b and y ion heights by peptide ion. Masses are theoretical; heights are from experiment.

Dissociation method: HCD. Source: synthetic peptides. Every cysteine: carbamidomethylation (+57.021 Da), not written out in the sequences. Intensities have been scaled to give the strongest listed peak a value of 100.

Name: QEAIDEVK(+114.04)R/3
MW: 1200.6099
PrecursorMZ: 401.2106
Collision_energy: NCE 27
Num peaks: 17
175.119 31 y1
209.132 2 y2^2
258.108 13 b2
258.666 10 y3^2
323.188 2 y4^2
329.146 14 b3
380.701 17 y5^2
417.257 100 y2
437.243 9 y6^2
442.230 7 b4
472.762 4 y7^2
516.325 49 y3
557.257 9 b5
645.368 21 y4
686.299 5 b6
760.395 44 y5
873.479 2 y6

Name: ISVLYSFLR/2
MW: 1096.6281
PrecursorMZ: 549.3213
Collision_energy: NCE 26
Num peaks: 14
175.119 4 y1
201.123 29 b2
288.203 2 y2
300.192 27 b3
343.187 1 y5^2
399.729 2 y6^2
413.276 7 b4
435.271 7 y3
449.263 5 y7^2
522.303 33 y4
685.367 100 y5
798.451 76 y6
897.519 45 y7
984.551 42 y8

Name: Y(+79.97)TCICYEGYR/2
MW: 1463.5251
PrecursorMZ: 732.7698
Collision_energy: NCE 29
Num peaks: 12
175.119 11 y1
338.182 2 y2
345.085 14 b2
395.204 17 y3
505.115 36 b3
524.246 14 y4
560.731 9 y8^2
618.199 2 b4
687.310 29 y5
847.340 100 y6
960.424 42 y7
1120.455 37 y8

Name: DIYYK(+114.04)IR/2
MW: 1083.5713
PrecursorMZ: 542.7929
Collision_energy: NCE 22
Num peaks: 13
175.119 12 y1
229.118 39 b2
288.203 18 y2
347.206 2 y4^2
392.182 21 b3
428.737 90 y5^2
485.279 6 y6^2
530.341 47 y3
555.245 5 b4
693.404 58 y4
797.383 4 b5
856.468 100 y5
910.467 5 b6